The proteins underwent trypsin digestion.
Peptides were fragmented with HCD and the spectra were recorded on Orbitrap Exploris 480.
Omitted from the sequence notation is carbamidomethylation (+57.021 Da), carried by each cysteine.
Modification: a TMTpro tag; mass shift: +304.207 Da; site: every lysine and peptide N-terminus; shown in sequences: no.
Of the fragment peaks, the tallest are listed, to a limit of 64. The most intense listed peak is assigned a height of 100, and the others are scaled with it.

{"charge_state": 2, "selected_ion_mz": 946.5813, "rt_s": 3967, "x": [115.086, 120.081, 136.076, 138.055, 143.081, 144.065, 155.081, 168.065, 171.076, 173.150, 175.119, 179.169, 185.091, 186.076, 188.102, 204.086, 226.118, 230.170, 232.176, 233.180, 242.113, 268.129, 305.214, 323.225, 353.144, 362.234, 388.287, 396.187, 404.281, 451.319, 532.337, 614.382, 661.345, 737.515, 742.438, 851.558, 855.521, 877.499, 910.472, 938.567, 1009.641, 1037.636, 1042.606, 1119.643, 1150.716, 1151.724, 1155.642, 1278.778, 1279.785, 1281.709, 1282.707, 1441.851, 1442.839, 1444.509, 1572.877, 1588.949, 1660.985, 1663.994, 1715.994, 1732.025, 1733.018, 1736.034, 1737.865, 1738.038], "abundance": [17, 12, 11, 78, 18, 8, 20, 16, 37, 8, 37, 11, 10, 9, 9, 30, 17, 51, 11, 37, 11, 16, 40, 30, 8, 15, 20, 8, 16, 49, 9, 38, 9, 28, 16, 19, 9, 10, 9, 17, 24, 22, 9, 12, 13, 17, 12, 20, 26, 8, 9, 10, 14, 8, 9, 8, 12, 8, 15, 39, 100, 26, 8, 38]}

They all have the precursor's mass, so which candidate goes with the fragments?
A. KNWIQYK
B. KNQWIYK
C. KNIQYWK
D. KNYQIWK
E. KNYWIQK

Answer: A
Matching b and y ions: 11 for A, 7 for B, 5 for C, 5 for D and 5 for E.

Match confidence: very high, 99%
Fragment annotation: Y immonium at 136.076 | intact tag at 305.214 | y1 at 451.319 | y2 at 614.382 | b1 at 737.515 | y3 at 742.438 | b2 at 851.558 | y4 at 855.521 | a3 at 1009.641 | b3 at 1037.636 | b4 at 1150.716 | b4 isotope at 1151.724 | y6 at 1155.642 | b5 at 1278.778 | b5 isotope at 1279.785 | b6 at 1441.851